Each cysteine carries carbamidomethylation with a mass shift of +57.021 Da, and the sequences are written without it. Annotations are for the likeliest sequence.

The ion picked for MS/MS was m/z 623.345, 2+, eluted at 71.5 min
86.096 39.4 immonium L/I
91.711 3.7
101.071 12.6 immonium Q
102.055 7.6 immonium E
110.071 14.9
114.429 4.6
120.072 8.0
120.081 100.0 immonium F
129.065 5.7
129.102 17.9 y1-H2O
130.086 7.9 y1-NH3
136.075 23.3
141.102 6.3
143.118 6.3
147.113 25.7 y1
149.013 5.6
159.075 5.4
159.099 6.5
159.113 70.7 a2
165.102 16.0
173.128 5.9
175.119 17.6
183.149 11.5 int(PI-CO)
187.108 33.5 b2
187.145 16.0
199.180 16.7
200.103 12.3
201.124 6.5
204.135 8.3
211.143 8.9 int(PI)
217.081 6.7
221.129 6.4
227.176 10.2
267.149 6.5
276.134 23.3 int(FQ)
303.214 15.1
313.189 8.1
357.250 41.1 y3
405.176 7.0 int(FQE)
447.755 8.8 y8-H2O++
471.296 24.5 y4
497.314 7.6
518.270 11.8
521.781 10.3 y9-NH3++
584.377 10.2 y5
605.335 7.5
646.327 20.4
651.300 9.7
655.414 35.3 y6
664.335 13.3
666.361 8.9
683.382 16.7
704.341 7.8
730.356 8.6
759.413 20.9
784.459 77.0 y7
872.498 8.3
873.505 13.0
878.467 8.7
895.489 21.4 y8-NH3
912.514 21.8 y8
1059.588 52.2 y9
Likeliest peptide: SVFQEALNPIK, probability 99%
Modifications: none
Formula: C57H92N14O17
Precursor neutral mass: 1244.675 Da
Probable second peptide in the scan: ILAQLAQQQLLQNQTR, 3+, precursor 622.69. Ions: y1 175.119, b2 227.176, y4 518.270, y5 646.327, y6 759.413, y7 872.498

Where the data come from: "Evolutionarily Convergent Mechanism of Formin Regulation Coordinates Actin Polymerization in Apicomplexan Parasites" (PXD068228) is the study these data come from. The biological source of the sample is Toxoplasma gondii ME49. The study asks how formin 1 (FRM1) in Toxoplasma gondii is positioned at the parasite apex and regulated during the switch from intracellular replication to motility. Proteins bound to beads, likely co-purifying with FRM1, were identified by mass spectrometry; this revealed a complex with a protein methyltransferase. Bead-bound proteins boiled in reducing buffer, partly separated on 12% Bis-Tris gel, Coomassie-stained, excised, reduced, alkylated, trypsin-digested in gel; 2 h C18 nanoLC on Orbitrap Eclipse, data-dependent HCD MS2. Conditions of this sample: strain: ME49; extract: in-gel tryptic digest. The peptides come from proteins digested with trypsin. The spectra were recorded on Orbitrap Eclipse.